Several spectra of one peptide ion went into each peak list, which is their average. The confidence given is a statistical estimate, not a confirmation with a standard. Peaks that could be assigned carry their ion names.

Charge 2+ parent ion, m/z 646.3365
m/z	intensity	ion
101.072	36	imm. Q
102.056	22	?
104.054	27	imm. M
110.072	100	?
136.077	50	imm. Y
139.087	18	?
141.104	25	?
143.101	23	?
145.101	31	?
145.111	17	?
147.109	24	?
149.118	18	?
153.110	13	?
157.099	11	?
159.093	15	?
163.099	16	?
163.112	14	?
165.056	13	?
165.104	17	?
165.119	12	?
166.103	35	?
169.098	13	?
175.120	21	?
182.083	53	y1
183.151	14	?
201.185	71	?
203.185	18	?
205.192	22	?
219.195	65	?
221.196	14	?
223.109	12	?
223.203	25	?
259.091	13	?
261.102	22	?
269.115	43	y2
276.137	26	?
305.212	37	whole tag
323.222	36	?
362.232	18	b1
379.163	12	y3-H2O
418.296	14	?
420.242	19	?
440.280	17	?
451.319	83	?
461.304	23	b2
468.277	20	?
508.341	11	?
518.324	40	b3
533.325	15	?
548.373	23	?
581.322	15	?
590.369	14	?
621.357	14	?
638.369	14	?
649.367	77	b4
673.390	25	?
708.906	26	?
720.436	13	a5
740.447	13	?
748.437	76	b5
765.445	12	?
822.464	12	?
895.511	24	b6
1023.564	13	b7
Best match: [+304.2054]-GVGMVFQSY (0.99)
Formula: C52[13C]7H90N13[15N]O16S
Theoretical neutral mass: 1290.6585 Da
Protein match: Maltose/maltodextrin import ATP-binding protein MalK (malK, P68187)
Species: Escherichia coli
Residues the ladder does not order: none

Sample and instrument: The sample material stems from Escherichia coli. Dissociation method: HCD.